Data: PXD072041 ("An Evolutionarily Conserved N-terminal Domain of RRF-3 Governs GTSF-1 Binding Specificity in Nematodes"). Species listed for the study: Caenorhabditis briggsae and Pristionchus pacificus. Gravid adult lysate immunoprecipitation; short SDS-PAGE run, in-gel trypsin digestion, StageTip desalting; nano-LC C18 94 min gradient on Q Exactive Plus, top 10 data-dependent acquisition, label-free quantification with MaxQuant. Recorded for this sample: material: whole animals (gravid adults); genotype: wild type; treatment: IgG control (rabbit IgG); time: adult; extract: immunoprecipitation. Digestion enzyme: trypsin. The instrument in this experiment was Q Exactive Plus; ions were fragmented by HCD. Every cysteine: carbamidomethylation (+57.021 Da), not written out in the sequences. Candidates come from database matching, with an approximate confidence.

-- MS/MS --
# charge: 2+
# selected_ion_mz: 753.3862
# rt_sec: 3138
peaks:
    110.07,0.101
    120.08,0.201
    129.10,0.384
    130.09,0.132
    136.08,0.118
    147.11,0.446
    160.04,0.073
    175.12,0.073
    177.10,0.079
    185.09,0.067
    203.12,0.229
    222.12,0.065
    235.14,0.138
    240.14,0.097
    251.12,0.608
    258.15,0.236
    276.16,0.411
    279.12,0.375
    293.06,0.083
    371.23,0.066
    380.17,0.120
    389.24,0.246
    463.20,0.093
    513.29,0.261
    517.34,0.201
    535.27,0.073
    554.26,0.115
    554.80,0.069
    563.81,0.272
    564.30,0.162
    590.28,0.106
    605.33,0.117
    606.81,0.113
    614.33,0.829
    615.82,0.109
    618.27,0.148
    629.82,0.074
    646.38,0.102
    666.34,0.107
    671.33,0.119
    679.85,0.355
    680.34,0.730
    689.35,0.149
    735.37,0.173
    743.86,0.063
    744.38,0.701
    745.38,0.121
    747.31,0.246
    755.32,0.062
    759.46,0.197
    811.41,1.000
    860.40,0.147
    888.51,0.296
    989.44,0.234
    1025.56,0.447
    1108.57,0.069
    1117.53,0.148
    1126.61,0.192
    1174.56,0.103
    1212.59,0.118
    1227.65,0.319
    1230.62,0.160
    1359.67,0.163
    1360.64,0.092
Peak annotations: 147.11 y1 +K, 276.16 y2 +E, 389.24 y3 +L, 517.34 y4 +K, 646.38 y5 +E, 759.46 y6 +I, 888.51 y7 +E, 1025.56 y8 +H, 513.29 y8^2, 1126.61 y9 +T, 563.81 y9^2, 1227.65 y10 +T, 614.33 y10^2, 679.85 y11^2 +M, 279.12 b2 +FM, 380.17 b3 +T, 618.27 b5 +TH, 747.31 b6 +E, 860.40 b7 +I, 989.44 b8 +E, 1117.53 b9 +K, 1230.62 b10 +L, 615.82 b10^2, 1359.67 b11 +E, 680.34 b11^2, 129.10 y1-H2O, 130.09 y1-NH3, 258.15 y2-H2O, 371.23 y3-H2O, 554.80 y9-H2O^2, 605.33 y10-H2O^2, 463.20 b4-H2O, 606.81 b10-H2O^2, 671.33 b11-H2O^2, 251.12 a2, 590.28 a5, 744.38 precursor-H2O^2, 110.07 Imm-H, 120.08 Imm-F
Shortlist:
1. FMTTHEIEKLEK (99%)
Mods: none
Formula: C67H108N16O21S
Monoisotopic mass: 1504.7596 Da
Precursor error: -1.1 ppm
Matched intensity: 74%
Backbone bonds with an ion: 11 of 11
Observed mass: 1504.758 Da